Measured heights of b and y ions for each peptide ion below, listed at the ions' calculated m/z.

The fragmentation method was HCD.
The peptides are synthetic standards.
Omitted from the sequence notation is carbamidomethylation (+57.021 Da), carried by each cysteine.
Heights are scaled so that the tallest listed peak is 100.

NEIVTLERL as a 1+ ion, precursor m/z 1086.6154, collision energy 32
244.093 68 b2
288.203 70 y2
357.177 100 b3
417.246 15 y3
456.245 34 b4
530.330 14 y4
557.293 34 b5
631.377 14 y5
670.377 7 b6
730.446 22 y6
799.420 11 b7
843.530 84 y7
955.521 49 b8
972.572 5 y8

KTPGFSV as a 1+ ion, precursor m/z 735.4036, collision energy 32
205.118 5 y2
230.150 2 b2
352.187 6 y3
409.208 2 y4
506.261 100 y5
531.293 3 b5
607.309 11 y6
618.325 2 b6

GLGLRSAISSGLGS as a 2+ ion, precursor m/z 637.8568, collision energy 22
106.050 4 y1
163.071 29 y2
171.113 11 b2
228.134 5 b3
276.155 18 y3
333.177 18 y4
341.218 2 b4
420.209 20 y5
428.256 2 b9(2+)
471.772 5 b10(2+)
497.319 7 b5
500.283 81 b11(2+)
507.241 49 y6
552.804 6 y12(2+)
556.825 100 b12(2+)
584.352 2 b6
585.336 78 b13(2+)
620.325 13 y7
655.389 14 b7
768.473 73 b8
778.394 3 y9
855.505 26 b9
934.495 4 y10
942.537 22 b10
999.558 93 b11
1104.601 4 y12
1112.642 28 b12
1169.664 2 b13

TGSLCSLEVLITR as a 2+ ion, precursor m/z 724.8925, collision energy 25
159.076 7 b2
175.119 7 y1
246.108 33 b3
276.167 34 y2
359.193 16 b4
389.251 33 y3
502.335 36 y4
519.223 13 b5
545.800 16 y9(2+)
601.403 29 y5
606.255 5 b6
645.858 7 y11(2+)
674.369 3 y12(2+)
719.339 7 b7
730.446 57 y6
843.530 32 y7
848.382 8 b8
930.562 91 y8
947.450 11 b9
1060.534 11 b10
1090.593 100 y9
1173.618 5 b11
1203.677 10 y10
1290.709 4 y11

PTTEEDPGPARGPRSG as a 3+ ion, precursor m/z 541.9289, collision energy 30
199.108 5 b2
429.198 1 b4
476.260 100 y10(2+)
533.773 2 y11(2+)
598.294 4 y12(2+)
662.816 7 y13(2+)
673.268 10 b6
713.339 24 y14(2+)
763.863 18 y15(2+)

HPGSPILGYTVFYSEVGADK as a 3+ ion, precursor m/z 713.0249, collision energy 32
147.113 17 y1
235.119 20 b2
262.140 12 y2
333.177 9 y3
351.700 5 b7(2+)
379.172 10 b4
380.211 12 b8(2+)
390.198 50 y4
461.743 8 b9(2+)
489.267 40 y5
512.267 18 b10(2+)
589.309 34 b6
618.309 13 y6
702.393 41 b7
705.341 75 y7
759.415 59 b8
868.405 74 y8
922.478 30 b9
923.467 9 y17(2+)
1015.473 100 y9
1023.526 26 b10
1114.542 22 y10
1122.594 19 b11
1215.589 13 y11
1269.663 8 b12

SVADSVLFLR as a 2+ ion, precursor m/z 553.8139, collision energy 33
175.119 10 y1
187.108 57 b2
258.145 7 b3
288.203 5 y2
373.172 4 b4
435.271 14 y3
460.204 2 b5
548.355 25 y4
647.424 11 y5
734.456 33 y6
849.483 29 y7
920.520 100 y8

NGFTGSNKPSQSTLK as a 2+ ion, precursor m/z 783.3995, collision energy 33
147.113 26 y1
172.072 37 b2
260.197 15 y2
319.140 57 b3
361.245 9 y3
420.188 10 b4
448.277 15 y4
477.209 3 b5
573.809 10 y11(2+)
576.335 4 y5
624.333 26 y12(2+)
663.367 6 y6
697.867 19 y13(2+)
726.378 19 y14(2+)
760.420 100 y7
806.379 4 b8
888.515 15 y8
1002.558 15 y9
1089.590 13 y10
1118.522 4 b11
1146.611 40 y11
1205.555 3 b12
1247.659 46 y12
1306.602 4 b13
1394.727 3 y13
1419.686 4 b14

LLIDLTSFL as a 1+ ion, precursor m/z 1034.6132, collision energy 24
455.286 33 b4
568.370 19 b5
580.334 10 y5
669.418 28 b6
756.450 19 b7
808.445 11 y7
903.519 100 b8

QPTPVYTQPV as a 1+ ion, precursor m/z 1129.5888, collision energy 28
215.139 48 y2
327.166 33 b3
523.287 19 b5
607.309 33 y5
686.351 30 b6
787.398 44 b7
803.430 48 y7
915.457 100 b8

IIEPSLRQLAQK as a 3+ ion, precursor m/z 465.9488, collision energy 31
147.113 13 y1
227.175 20 b2
275.171 5 y2
346.208 6 y3
356.218 2 b3
472.288 4 y8(2+)
520.814 100 y9(2+)
585.336 66 y10(2+)
641.878 32 y11(2+)
743.452 1 y6
943.568 2 y8
1040.621 7 y9

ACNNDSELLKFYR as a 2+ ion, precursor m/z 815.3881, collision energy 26
175.119 29 y1
232.075 57 b2
338.182 44 y2
485.251 100 y3
575.188 25 b5
613.346 55 y4
699.854 99 y11(2+)
726.430 26 y5
779.870 55 y12(2+)
839.514 33 y6
1055.588 58 y8
1170.615 24 y9
1284.658 36 y10
1398.701 41 y11

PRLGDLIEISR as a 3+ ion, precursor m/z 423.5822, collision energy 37
175.119 14 y1
254.161 5 b2
262.151 13 y2
270.150 12 b5(2+)
375.235 20 y3
424.267 2 b4
504.278 46 y4
539.294 100 b5
617.362 7 y5
652.378 30 b6
765.462 2 b7

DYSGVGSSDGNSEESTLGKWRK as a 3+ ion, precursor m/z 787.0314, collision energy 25
279.098 13 b2
366.130 6 b3
423.151 8 b4
489.293 2 y3
522.219 10 b5
579.241 2 b6
674.410 2 y5
746.381 8 y13(2+)
803.895 7 y14(2+)
847.411 13 y15(2+)
890.927 17 y16(2+)
919.437 100 y17(2+)
968.972 11 y18(2+)
997.482 19 y19(2+)
1040.998 22 y20(2+)